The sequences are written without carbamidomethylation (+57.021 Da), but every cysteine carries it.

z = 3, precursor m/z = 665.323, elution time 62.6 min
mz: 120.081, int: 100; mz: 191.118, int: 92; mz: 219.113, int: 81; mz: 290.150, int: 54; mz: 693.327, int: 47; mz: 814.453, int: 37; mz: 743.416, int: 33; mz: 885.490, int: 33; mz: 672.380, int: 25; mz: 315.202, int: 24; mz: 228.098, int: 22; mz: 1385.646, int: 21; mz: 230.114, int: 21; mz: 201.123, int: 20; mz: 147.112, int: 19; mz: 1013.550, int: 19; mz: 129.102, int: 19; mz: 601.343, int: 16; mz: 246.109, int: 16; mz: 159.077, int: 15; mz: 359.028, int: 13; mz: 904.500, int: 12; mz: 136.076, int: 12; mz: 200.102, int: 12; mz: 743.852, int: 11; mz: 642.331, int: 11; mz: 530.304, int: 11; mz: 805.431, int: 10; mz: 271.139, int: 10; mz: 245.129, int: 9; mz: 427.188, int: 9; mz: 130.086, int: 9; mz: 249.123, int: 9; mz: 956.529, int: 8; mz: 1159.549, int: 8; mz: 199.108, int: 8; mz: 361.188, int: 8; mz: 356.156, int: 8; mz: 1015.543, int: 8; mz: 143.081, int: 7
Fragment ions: 147.112 [y_1], 315.202 [y_3], 1159.549 [y_10], 1385.646 [y_12], 693.327 [y_12++], 743.852 [y_13++], 219.113 [b_2], 290.150 [b_3], 361.188 [b_4], 129.102 [y_1-H2O], 130.086 [y_1-NH3], 201.123 [y_2-NH3], 191.118 [a_2], 143.081 [internal-AA], 199.108 [internal-TP], 249.123 [internal-FT], 120.081 [imm. F]
Top hit: AFAAFTPEQCDRPSTPAK [90%]
PTMs: only the fixed ones | Formula: C87H132N24O28S | Calculated monoisotopic mass: 1992.9364 Da | Matched intensity: 59% | Cleavages seen: 8 of 17 | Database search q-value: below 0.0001 | Precursor neutral mass: 1992.947 Da

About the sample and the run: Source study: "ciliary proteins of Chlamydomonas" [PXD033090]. Source organism: Chlamydomonas reinhardtii. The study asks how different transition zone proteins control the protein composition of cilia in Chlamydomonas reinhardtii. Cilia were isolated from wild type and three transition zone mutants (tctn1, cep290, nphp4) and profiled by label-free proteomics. Sample details: strain: 21gr (CC-1690, mt+); genotype: wild type; material: cilia. Digestion: trypsin. Which instrument and fragmentation? Q Exactive HF and HCD.